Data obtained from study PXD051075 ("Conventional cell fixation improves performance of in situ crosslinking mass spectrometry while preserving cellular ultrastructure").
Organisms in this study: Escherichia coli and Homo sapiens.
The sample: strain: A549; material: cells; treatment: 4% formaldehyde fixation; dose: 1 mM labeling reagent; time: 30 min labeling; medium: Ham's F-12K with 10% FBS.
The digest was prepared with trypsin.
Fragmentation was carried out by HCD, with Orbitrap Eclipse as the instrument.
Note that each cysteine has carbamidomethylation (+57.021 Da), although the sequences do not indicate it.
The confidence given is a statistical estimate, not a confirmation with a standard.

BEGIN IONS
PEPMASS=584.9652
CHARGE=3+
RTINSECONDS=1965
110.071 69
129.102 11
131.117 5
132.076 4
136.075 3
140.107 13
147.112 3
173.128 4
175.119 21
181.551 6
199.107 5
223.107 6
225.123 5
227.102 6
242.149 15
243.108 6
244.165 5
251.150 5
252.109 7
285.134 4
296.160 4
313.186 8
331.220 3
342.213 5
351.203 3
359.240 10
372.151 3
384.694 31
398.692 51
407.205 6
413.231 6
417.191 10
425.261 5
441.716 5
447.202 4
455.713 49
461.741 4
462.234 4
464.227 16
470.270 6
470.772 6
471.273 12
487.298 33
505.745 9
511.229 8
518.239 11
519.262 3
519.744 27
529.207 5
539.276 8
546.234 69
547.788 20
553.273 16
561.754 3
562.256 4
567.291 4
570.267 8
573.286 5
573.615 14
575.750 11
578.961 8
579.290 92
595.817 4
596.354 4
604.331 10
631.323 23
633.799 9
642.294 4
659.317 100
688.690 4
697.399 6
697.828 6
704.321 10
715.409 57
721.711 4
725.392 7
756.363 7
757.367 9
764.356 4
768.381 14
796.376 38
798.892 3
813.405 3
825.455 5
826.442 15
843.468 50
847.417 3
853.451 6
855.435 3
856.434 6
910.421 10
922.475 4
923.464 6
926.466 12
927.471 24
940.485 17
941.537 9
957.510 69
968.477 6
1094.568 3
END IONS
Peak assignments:
y1	175.119
y2	359.240
y3	487.298
y5	715.409
y6	843.468
y7	957.510
y8	1094.568
y8^2+	547.788
y9^2+	604.331
y12^2+	798.892
b3	417.191
b4	546.234
b5	659.317
b6	796.376
b6^2+	398.692
b7	910.421
b7^2+	455.713
b8^2+	519.744
b10^2+	633.799
b11^2+	697.828
y2-NH3	342.213
y3-NH3	470.270
y5-H2O	697.399
y6-H2O	825.455
y6-NH3	826.442
y6-H2O^2+	413.231
y7-NH3	940.485
y8-NH3^2+	539.276
y9-NH3^2+	595.817
b4-NH3	529.207
b5-NH3	642.294
b7-NH3^2+	447.202
b8-NH3^2+	511.229
b9-NH3^2+	575.750
a4	518.239
a5	631.323
a6	768.381
precursor-H2O^3+	578.961
precursor-NH3^3+	579.290
int NQ	243.108
int LH	251.150
int HN	252.109
int QK(prop)	313.186
int NQE	372.151
immonium H	110.071
Leading candidate: RMEELHNQEVQK(prop)R 90%
Modified residues: propionylation on K12
Molecular formula: C72H121N25O24S
Mass error: +0.0 ppm
Explained intensity: 72%
Bonds covered: 10 of 12
Neutral mass: 1751.874 Da